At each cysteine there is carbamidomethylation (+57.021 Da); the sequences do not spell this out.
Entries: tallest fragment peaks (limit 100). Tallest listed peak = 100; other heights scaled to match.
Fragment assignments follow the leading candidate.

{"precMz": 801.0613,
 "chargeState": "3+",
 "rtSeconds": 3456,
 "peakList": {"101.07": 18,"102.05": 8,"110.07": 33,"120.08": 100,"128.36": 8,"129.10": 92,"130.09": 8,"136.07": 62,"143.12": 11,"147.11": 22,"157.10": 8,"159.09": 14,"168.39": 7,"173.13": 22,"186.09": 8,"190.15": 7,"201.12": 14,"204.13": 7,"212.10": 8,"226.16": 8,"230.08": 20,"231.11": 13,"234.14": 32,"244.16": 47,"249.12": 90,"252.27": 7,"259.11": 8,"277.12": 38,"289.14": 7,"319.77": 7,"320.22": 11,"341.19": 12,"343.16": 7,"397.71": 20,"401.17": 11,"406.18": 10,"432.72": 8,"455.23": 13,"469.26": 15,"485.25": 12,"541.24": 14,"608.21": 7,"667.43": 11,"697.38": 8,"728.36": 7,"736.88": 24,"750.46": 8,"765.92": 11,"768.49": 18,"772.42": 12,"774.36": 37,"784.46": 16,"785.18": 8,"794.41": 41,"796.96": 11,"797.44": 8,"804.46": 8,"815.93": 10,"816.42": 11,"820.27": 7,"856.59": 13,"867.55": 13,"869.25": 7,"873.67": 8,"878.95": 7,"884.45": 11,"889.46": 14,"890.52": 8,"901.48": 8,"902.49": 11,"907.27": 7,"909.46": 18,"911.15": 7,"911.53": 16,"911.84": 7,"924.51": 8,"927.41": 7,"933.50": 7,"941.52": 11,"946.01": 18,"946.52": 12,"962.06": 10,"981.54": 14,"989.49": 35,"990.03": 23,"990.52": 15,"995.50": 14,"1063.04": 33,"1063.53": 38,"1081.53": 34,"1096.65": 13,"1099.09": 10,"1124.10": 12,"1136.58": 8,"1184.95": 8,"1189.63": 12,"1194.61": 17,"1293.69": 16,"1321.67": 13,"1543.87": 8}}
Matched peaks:
| m/z | ion |
|---|---|
| 101.07 | Q immonium |
| 102.05 | a1 |
| 110.07 | H immonium |
| 120.08 | F immonium |
| 129.10 | y1-H2O |
| 130.09 | y1-NH3 |
| 147.11 | y1 |
| 204.13 | y2 |
| 249.12 | a2 |
| 259.11 | b2-H2O |
| 277.12 | b2 |
| 341.19 | y3 |
| 397.71 | y7++ |
| 401.17 | int LGDD |
| 406.18 | b3-H2O |
| 455.23 | y8++ |
| 469.26 | y4 |
| 485.25 | int LFSH |
| 794.41 | y7 |
| 889.46 | y16++ |
| 909.46 | y8 |
| 946.01 | y17++ |
| 989.49 | y18++ |
| 1063.04 | y19++ |
| 1136.58 | y20++ |
Putative IDs: {"EFFSLFSHIVLGDDPEVQHGK": "99%"}
Mass error: -5.4 ppm
Share of listed intensity explained: 41%
Organism: Homo sapiens
Observed mass: 2400.162 Da
Residues the ladder does not order: F6-D13, P15-V17

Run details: Sample from Homo sapiens. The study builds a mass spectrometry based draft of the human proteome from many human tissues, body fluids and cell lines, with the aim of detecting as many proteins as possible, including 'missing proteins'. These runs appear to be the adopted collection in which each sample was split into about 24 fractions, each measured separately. Proteolytic enzyme: trypsin. Ions fragmented via HCD.